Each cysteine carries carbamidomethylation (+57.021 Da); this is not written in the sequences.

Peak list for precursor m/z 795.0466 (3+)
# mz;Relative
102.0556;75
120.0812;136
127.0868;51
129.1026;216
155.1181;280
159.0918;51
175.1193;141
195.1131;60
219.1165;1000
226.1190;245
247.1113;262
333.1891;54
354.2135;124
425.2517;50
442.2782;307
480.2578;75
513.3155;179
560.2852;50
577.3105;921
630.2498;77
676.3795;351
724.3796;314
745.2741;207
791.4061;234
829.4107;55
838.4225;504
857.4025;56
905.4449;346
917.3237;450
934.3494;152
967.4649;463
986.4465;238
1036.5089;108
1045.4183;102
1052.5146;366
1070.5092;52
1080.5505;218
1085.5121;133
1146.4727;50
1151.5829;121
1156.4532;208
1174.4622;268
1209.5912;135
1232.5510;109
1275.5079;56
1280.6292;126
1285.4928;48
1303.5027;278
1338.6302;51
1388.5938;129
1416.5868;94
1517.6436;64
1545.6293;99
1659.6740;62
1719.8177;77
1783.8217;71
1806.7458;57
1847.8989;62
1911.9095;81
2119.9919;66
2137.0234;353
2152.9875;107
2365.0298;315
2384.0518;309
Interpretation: M[Oxidation]VPQKPM[Oxidation]CVEVFNDYAPLGR
Estimated confidence: confident, 98%
Chemical formula: C104H163N27O31S3; Precursor mass error: +0.4 ppm; Bonds covered: 12 of 19; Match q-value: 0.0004
Marked peaks: 102.06 [E immonium], 120.08 [F immonium], 175.12 [y1], 219.12 [a2], 247.11 [b2], 354.21 [int. PQK], 425.25 [y4-NH3], 442.28 [y4], 513.32 [y5], 676.38 [y6], 791.41 [y7], 905.44 [y8], 1052.51 [y9], 1151.58 [y10], 1232.55 [b10], 1280.63 [y11], 1719.82 [y15-CH4SO], 1783.82 [y15], 1911.91 [y16], 2119.99 [y18-NH3], 2137.02 [y18]

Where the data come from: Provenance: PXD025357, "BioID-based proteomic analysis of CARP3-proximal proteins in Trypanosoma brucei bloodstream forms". Species sampled: Trypanosoma brucei. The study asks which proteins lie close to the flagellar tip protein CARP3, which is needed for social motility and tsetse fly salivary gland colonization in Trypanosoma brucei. Recorded for this sample: material: cells; time: bloodstream form. Digested with trypsin. The measurements were made on Q Exactive. Peaks come from MaxQuant's processed lists, in which most multiply charged fragments are given as 1+.